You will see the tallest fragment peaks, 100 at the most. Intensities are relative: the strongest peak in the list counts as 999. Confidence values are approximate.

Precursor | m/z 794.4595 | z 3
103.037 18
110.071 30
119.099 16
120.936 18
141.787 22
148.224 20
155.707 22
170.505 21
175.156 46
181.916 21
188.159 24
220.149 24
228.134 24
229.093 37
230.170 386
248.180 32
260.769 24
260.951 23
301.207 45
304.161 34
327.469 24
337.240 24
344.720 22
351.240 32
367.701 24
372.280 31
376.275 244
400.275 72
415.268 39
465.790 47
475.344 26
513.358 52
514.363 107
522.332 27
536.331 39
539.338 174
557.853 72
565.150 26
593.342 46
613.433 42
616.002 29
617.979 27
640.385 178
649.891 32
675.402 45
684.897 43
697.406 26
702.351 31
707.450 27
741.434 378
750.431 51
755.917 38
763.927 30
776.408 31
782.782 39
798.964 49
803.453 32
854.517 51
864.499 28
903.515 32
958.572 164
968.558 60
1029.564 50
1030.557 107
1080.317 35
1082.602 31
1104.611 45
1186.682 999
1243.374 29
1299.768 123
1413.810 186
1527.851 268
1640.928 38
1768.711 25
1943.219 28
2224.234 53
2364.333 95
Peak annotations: 376.28 y1 +K[+229.1629] | 539.34 y2 +Y | 640.39 y3 +T | 741.43 y4 +T | 854.52 y5 +I | 968.56 y6 +N | 1082.60 y7 +N | 351.24 b2^2 +[+229.1629]-NK[+229.1629] | 415.27 b3^2 +Q | 958.57 b4 +E | 536.33 b5^2 +L | 1186.68 b6 +D | 1299.77 b7 +I | 1413.81 b8 +N | 1527.85 b9 +N | 1640.93 b10 +I | 755.92 b9-NH3^2 | 228.13 int IN | 229.09 int NN | 230.17 cleaved tag
Proposed peptide: [+229.1629]-NK[+229.1629]QELDINNITTYK[+229.1629]
Estimated confidence: confident, 99%
Alternative assignments: none in contention
Elemental formula: C97[13C]12H180N23[15N]3O32
Calculated monoisotopic mass: 2380.3571 Da
Bonds covered: 12 of 13
From protein: Calbindin (Calb1, P12658)
Location: 222-235
Neutral mass: 2380.357 Da

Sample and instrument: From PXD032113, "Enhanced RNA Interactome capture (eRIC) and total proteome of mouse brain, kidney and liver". Origin (species): Mus musculus. Recorded for this sample: strain: C57BL/6J; genotype: wild type. Protein digestion was performed with trypsin. Spectrometer: Orbitrap Fusion Lumos.